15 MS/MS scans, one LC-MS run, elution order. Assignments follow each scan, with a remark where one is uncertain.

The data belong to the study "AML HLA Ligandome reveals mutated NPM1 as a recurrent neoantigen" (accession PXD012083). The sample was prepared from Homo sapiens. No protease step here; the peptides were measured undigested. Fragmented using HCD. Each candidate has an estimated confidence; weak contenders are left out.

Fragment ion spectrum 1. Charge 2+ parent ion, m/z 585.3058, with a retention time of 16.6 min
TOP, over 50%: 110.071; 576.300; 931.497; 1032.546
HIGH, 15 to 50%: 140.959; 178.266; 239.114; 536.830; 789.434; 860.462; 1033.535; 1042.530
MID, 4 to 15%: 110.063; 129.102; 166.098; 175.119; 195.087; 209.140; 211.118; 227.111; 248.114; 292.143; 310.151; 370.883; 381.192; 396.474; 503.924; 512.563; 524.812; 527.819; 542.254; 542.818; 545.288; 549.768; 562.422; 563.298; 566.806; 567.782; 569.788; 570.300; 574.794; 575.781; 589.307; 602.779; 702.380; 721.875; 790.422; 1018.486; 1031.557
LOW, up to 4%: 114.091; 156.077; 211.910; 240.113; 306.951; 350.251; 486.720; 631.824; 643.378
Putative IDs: no peptide assigned

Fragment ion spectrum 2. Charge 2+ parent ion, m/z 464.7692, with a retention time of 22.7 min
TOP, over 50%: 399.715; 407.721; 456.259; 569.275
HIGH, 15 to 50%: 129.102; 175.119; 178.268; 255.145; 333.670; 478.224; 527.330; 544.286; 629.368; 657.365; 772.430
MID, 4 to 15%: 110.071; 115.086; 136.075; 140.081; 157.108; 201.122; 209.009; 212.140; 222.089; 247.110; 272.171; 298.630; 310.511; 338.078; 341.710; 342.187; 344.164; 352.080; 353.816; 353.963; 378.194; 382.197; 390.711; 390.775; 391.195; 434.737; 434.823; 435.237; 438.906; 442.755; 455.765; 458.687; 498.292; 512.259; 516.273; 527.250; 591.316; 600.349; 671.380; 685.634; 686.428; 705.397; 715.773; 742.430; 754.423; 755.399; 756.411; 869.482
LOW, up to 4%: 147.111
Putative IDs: no peptide assigned

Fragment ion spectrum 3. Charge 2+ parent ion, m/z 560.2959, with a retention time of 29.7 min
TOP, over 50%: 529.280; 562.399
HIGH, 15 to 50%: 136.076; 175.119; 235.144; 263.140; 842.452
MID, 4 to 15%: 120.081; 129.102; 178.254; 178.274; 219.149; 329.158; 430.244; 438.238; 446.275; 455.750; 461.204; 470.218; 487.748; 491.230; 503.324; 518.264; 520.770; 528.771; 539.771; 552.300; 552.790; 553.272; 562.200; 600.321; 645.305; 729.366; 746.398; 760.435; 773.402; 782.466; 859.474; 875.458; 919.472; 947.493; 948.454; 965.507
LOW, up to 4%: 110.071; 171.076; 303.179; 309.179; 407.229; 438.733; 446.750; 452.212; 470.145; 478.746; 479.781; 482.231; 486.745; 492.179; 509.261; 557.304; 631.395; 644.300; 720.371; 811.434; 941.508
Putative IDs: no confident match

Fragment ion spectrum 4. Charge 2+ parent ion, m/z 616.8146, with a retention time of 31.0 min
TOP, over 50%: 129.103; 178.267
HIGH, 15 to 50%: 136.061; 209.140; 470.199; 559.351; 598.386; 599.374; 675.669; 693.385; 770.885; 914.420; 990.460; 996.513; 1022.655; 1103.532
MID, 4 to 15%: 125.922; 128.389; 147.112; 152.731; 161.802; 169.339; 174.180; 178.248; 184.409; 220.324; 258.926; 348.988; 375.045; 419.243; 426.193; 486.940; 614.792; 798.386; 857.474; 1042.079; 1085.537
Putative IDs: no reliable match

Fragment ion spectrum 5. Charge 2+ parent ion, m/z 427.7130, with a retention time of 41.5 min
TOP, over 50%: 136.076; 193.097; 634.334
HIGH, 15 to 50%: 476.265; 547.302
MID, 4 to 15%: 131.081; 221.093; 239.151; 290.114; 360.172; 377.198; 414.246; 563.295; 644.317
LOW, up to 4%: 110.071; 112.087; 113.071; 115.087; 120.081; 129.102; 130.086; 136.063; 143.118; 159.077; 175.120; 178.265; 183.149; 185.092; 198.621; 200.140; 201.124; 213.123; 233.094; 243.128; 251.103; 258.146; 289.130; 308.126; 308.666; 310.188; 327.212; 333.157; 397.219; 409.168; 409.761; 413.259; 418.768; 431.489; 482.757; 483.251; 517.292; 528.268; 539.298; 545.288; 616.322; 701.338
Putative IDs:
* GYSAVRMA: highly likely, 95%
Molecular formula: C36H59N11O11S
Calculated mass: 853.4116 Da
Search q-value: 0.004
From protein: Catechol O-methyltransferase (COMT, P21964)
Species: Homo sapiens
Order taken from the database: G1-Y2, M7-A8
Marked peaks:
  112.087 R-NH3 immonium
  131.081 internal SA-CO
  136.076 Y immonium
  159.077 internal SA
  193.097 a2
  221.093 b2
  233.094 internal YS-H2O
  251.103 internal YS
  258.146 internal SAV
  290.114 b3-H2O
  308.126 b3
  308.666 b6-H2O²⁺
  327.212 internal AVR
  360.172 y3-NH3
  377.198 y3
  414.246 internal SAVR
  476.265 y4
  547.302 y5
  616.322 b6-H2O
  634.334 b6

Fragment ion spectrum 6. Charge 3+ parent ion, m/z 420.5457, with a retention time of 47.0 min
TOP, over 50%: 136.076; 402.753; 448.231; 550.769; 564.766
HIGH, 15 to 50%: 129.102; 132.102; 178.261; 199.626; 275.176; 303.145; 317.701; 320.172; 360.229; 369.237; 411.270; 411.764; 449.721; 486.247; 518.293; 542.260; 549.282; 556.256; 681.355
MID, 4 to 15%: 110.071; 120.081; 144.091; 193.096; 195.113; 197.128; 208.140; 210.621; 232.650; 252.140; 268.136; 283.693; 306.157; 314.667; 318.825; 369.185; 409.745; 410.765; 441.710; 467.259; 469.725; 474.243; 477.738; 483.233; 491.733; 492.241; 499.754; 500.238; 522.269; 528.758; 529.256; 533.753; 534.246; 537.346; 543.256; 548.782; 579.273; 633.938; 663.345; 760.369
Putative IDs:
* YRQMYRTEI: almost certain, 99%
Molecular formula: C55H86N16O16S
Calculated mass: 1258.6128 Da
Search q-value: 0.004
From protein: Large ribosomal subunit protein uL30 (RPL7, P18124)
Species: Homo sapiens
Order taken from the database: T7-E8
Marked peaks:
  132.102 y1
  136.076 Y immonium
  303.145 b2-NH3
  320.172 b2
  448.231 b3
  449.721 b6²⁺
  491.733 b7-NH3²⁺
  518.293 y4
  548.782 y8²⁺
  556.256 b8-NH3²⁺
  564.766 b8²⁺
  579.273 b4
  663.345 y5-H2O
  681.355 y5

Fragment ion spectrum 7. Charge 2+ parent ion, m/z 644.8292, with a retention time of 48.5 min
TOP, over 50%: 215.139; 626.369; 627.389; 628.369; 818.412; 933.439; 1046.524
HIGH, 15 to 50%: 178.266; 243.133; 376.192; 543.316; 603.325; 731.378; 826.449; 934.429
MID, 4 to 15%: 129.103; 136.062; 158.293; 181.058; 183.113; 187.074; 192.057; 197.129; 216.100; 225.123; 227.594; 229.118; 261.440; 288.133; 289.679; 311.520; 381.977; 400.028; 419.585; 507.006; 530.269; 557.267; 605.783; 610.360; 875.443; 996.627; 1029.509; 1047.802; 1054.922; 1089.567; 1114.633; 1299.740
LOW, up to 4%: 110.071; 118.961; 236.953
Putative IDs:
* EILDSQNLNSR: almost certain, 99%
Molecular formula: C52H89N17O21
Calculated mass: 1287.6419 Da
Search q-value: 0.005
From protein: Eukaryotic translation initiation factor 4 gamma 3 (EIF4G3, O43432)
Species: Homo sapiens
Order taken from the database: E1-I2, N7-L8, N9-R11
Marked peaks:
  215.139 a2
  216.100 internal SQ
  225.123 b2-H2O
  229.118 internal LD
  243.133 b2
  376.192 y3
  603.325 y5
  731.378 y6
  818.412 y7
  933.439 y8
  1046.524 y9

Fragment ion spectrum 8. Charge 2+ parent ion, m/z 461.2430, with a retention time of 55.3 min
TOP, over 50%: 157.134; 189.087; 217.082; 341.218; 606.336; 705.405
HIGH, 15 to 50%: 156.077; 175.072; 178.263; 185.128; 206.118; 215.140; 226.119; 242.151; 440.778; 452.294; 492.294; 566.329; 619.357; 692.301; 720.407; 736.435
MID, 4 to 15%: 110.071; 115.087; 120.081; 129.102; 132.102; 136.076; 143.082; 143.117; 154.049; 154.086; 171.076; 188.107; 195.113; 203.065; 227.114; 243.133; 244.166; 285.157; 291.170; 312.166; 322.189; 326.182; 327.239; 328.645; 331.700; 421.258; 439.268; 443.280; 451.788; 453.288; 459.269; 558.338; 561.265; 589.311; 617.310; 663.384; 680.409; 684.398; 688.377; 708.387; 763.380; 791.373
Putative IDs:
* SEVNAVRF: highly likely, 95%
Molecular formula: C40H64N12O13
Calculated mass: 920.4716 Da
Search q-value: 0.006
From protein: Protein Atg16l2 (ATG16L2, Q8NAA4)
Species: Homo sapiens
Order taken from the database: S1-E2, R7-F8
Marked peaks:
  120.081 F immonium
  189.087 a2
  217.082 b2
  285.157 internal VNA
  322.189 y2
  421.258 y3
  492.294 y4
  589.311 y5-NH3
  606.336 y5
  688.377 y6-NH3
  705.405 y6

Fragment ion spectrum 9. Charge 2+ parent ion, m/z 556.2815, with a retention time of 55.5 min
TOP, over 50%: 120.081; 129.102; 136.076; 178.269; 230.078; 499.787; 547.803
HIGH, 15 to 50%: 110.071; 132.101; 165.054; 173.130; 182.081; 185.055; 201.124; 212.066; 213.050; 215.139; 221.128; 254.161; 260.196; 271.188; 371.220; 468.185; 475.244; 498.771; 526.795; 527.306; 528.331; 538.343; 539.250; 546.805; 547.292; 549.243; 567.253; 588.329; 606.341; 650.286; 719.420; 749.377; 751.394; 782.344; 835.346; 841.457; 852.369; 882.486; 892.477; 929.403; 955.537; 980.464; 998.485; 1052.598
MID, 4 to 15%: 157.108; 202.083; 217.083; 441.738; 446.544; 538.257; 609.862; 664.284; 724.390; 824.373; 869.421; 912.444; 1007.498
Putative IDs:
* DNYIRSCKL: almost certain, 98%
Molecular formula: C47H78N14O15S
Calculated mass: 1110.5492 Da
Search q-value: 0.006
Order taken from the database: R5-C7
Marked peaks:
  132.101 y1
  136.076 Y immonium
  202.083 a2
  212.066 b2-H2O
  213.050 b2-NH3
  230.078 b2
  260.196 y2
  475.244 internal RSCK
  498.771 y8²⁺
  588.329 y5-H2O
  606.341 y5
  719.420 y6
  824.373 a7
  835.346 b7-NH3
  852.369 b7
  882.486 y7
  980.464 b8

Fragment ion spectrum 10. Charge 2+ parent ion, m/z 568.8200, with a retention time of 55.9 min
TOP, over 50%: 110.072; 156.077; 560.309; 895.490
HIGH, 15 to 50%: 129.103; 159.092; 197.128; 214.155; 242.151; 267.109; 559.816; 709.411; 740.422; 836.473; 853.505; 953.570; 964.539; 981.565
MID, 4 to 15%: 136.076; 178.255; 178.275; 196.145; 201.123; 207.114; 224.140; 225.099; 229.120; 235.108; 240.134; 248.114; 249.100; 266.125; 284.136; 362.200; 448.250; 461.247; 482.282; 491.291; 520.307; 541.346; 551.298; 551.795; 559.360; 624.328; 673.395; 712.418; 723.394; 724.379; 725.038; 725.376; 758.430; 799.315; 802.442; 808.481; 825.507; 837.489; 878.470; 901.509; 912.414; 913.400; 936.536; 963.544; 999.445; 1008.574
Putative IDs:
* QLWGRVIQH: highly likely, 95%
Molecular formula: C52H81N17O12
Calculated mass: 1135.6251 Da
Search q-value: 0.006
From protein: 5'-3' DNA helicase ZGRF1 (ZGRF1, Q86YA3)
Species: Homo sapiens
Order taken from the database: G4-V6
Marked peaks:
  110.072 H immonium
  156.077 y1
  159.092 W immonium
  214.155 a2
  224.140 b2-H2O
  240.134 y4-NH3²⁺
  242.151 b2
  266.125 y2-H2O
  267.109 y2-NH3
  284.136 y2
  362.200 b6-NH3²⁺
  448.250 y7²⁺
  482.282 b8-H2O²⁺
  491.291 b8²⁺
  559.816 precursor-H2O²⁺
  560.309 precursor-NH3²⁺
  624.328 b5-NH3
  709.411 y6
  723.394 b6-NH3
  740.422 b6
  825.507 a7
  836.473 b7-NH3
  853.505 b7
  878.470 y7-NH3
  895.490 y7
  953.570 a8
  964.539 b8-NH3
  981.565 b8
  1008.574 y8

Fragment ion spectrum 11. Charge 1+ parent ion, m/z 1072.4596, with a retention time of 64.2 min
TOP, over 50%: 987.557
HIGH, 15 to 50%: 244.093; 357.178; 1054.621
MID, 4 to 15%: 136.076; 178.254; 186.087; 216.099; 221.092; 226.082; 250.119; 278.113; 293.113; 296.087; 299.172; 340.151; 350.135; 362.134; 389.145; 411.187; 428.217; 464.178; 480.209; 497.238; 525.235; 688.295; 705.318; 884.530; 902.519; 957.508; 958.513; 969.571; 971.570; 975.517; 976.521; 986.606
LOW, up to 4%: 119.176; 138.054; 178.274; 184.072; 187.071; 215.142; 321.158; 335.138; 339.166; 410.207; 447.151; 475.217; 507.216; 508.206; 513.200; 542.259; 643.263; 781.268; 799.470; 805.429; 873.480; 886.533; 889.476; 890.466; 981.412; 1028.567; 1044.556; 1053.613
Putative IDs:
* NELANYGEY: highly likely, 95%
Molecular formula: C47H65N11O18
Calculated mass: 1071.4509 Da
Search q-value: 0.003
From protein: ATP-citrate synthase (ACLY, P53396)
Species: Homo sapiens
Order taken from the database: N1-E2, G7-Y9
Marked peaks:
  136.076 Y immonium
  216.099 a2
  244.093 b2
  293.113 y2-H2O
  299.172 internal LAN
  335.138 internal NYG
  350.135 y3-H2O
  357.178 b3
  410.207 b4-H2O
  411.187 b4-NH3
  428.217 b4
  464.178 internal NYGE
  513.200 y4-H2O
  525.235 b5-NH3
  542.259 b5
  688.295 b6-NH3
  705.318 b6

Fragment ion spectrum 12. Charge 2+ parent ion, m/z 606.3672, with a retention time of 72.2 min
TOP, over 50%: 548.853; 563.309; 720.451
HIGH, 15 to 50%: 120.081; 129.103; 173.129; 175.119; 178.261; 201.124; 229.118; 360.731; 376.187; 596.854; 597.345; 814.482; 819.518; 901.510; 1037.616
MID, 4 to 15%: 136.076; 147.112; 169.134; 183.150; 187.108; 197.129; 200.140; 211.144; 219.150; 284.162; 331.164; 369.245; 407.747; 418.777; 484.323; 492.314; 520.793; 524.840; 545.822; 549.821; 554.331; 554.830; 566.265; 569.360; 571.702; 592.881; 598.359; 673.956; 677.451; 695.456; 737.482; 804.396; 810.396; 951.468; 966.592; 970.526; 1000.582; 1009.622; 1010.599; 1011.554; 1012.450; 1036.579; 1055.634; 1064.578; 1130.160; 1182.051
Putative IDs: no peptide assigned

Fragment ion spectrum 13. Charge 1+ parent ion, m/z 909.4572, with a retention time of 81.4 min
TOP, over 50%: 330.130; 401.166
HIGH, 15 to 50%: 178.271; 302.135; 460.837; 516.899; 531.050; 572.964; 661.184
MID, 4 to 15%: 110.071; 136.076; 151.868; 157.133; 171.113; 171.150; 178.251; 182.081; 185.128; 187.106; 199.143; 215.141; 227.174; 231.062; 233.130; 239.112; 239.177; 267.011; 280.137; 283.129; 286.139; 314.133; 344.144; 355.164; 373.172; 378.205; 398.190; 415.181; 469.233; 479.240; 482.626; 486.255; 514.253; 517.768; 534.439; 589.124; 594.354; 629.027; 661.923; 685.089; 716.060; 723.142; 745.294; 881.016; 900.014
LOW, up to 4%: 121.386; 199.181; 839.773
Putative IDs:
* DDVAILTY: highly likely, 90%
Molecular formula: C41H64N8O15
Calculated mass: 908.4491 Da
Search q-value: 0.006
From protein: Telomeric repeat-binding factor 2-interacting protein 1 (TERF2IP, Q9NYB0)
Species: Homo sapiens
Order taken from the database: none
Marked peaks:
  136.076 Y immonium
  182.081 y1
  231.062 b2
  283.129 y2
  286.139 internal DVA
  302.135 a3
  330.130 b3
  373.172 a4
  378.205 y3-H2O
  401.166 b4
  486.255 a5
  514.253 b5

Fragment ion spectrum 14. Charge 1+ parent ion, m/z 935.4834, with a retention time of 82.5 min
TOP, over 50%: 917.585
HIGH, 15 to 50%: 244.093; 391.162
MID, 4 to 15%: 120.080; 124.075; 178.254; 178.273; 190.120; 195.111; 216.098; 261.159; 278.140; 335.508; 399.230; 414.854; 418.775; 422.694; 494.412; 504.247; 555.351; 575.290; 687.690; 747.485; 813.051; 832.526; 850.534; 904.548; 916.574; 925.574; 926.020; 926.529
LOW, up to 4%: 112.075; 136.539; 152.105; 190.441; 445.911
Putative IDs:
* NEFLAQTL: more likely than not, 80%
Marked peaks:
  120.080 F immonium
  216.098 a2
  244.093 b2
  391.162 b3
  504.247 b4
  575.290 b5

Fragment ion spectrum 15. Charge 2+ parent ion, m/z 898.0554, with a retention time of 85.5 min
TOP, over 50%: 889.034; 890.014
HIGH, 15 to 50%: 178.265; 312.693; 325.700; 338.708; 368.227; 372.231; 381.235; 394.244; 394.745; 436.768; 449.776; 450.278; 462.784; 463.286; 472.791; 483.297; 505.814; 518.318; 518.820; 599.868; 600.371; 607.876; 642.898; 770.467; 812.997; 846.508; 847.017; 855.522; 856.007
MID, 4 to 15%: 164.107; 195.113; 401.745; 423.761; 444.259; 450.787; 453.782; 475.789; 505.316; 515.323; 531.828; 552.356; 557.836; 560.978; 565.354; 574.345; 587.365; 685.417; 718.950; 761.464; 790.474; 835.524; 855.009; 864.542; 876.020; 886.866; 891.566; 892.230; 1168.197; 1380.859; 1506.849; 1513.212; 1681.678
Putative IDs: no reliable match